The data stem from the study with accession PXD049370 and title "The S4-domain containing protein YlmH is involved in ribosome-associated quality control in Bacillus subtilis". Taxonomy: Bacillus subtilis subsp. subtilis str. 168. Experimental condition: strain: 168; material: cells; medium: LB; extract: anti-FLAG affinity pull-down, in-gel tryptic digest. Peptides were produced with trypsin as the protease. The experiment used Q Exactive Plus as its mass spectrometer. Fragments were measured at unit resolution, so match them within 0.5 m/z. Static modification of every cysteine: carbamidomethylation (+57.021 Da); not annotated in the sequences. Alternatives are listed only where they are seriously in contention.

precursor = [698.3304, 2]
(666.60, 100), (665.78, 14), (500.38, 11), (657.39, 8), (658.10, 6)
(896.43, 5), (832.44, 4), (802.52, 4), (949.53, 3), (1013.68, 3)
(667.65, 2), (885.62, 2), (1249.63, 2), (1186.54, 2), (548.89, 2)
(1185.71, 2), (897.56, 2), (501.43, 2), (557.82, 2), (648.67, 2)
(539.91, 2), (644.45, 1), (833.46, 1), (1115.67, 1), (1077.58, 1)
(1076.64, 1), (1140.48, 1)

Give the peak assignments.
500.38 = b4, 896.43 = y9, 802.52 = b8, 949.53 = b9, 1249.63 = b12, 897.56 = y9 M+1, 501.43 = b4 M+1, 644.45 = b6, 1077.58 = b10

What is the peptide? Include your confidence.
* VREDGSSAM(ox)QTAK | 99%

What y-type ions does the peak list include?
y9.

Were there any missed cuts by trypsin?
1, on the C-terminal side of R2.

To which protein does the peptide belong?
Minor teichoic acid biosynthesis protein GgaB (ggaB, P46918), residues 214 to 226.